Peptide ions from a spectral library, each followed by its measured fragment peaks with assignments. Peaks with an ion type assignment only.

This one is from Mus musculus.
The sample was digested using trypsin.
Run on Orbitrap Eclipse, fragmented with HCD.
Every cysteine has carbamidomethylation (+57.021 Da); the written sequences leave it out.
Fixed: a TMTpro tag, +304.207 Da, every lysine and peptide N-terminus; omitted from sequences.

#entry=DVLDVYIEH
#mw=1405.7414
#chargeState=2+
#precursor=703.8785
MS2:
110.072 / 185 [imm(H)], 136.076 / 229 [imm(Y)], 156.077 / 623 [y1], 267.109 / 321 [y2-H2O], 285.120 / 143 [y2], 398.204 / 65 [y3], 420.242 / 185 [b1], 491.316 / 49 [a2], 519.310 / 182 [b2], 561.270 / 84 [y4]
632.395 / 132 [b3], 747.422 / 999 [b4], 818.495 / 58 [a5], 846.490 / 809 [b5], 981.559 / 90 [a6], 1009.553 / 549 [b6], 1122.635 / 60 [b7], 1251.678 / 52 [b8]
Probability correct: 99%

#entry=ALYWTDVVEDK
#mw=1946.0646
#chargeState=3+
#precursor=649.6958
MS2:
136.076 / 91 [imm(Y)], 159.092 / 373 [imm(W)], 201.123 / 43 [int(VE-CO)], 217.082 / 50 [int(TD)], 229.118 / 26 [int(VE)], 305.215 / 76 [cleaved tag], 350.150 / 29 [int(YW)], 376.252 / 167 [b1], 385.151 / 42 [int(WTD-H2O)], 403.162 / 42 [int(WTD)]
451.320 / 338 [y1], 489.336 / 398 [b2], 566.347 / 373 [y2], 624.404 / 82 [a3], 652.400 / 999 [b3], 677.380 / 114 [y3-H2O], 695.390 / 489 [y3], 794.459 / 257 [y4], 838.479 / 186 [b4], 893.527 / 27 [y5]
939.526 / 43 [b5], 1008.553 / 33 [y6], 1054.553 / 613 [b6], 1153.622 / 57 [b7]
Probability correct: 99%

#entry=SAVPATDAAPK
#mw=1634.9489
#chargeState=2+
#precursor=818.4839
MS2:
305.215 / 103 [cleaved tag], 385.171 / 51 [int(PATD)], 392.247 / 158 [b1], 435.289 / 70 [a2], 451.320 / 109 [y1], 463.284 / 451 [b2], 534.357 / 201 [a3], 548.373 / 999 [y2], 562.352 / 835 [b3], 619.409 / 172 [y3]
690.447 / 112 [y4], 730.441 / 62 [b5], 906.521 / 62 [y6], 946.515 / 119 [b7], 1017.552 / 107 [b8], 1074.611 / 412 [y8], 1088.590 / 253 [b9]
Probability correct: 99%

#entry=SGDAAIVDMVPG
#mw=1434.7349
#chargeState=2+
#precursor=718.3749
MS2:
173.092 / 317 [y2], 185.165 / 15 [int(IV-CO)], 213.160 / 11 [int(IV)], 215.103 / 21 [int(VD)], 305.215 / 18 [cleaved tag], 328.187 / 63 [int(IVD)], 392.247 / 23 [b1], 564.296 / 125 [b3], 635.333 / 194 [b4], 678.375 / 28 [a5]
706.370 / 999 [b5], 791.458 / 24 [a6], 819.454 / 355 [b6], 918.523 / 56 [b7], 1033.549 / 425 [b8], 1136.596 / 18 [a9], 1164.589 / 68 [b9], 1263.656 / 22 [b10]
Probability correct: 99%

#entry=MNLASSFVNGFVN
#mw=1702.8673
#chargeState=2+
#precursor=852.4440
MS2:
120.081 / 999 [imm(F)], 172.072 / 149 [int(NG)], 177.102 / 89 [int(GF-CO)], 205.097 / 63 [int(GF)], 214.119 / 58 [y2-H2O], 215.103 / 68 [y2-NH3], 219.149 / 157 [int(FV-CO)], 232.129 / 134 [y2], 247.144 / 84 [int(FV)], 271.140 / 106 [int(VNG)]
305.215 / 65 [cleaved tag], 319.140 / 221 [int(NGF)], 418.209 / 62 [y4-H2O], 436.255 / 242 [b1], 550.298 / 686 [b2], 635.387 / 171 [a3], 663.383 / 871 [b3], 706.424 / 70 [a4], 734.420 / 629 [b4], 803.441 / 183 [b5-H2O]
821.452 / 375 [b5], 880.488 / 71 [a6], 890.473 / 848 [b6-H2O], 908.484 / 490 [b6], 1027.556 / 159 [a7], 1037.541 / 290 [b7-H2O], 1055.552 / 303 [b7], 1154.620 / 131 [b8]
Probability correct: 99%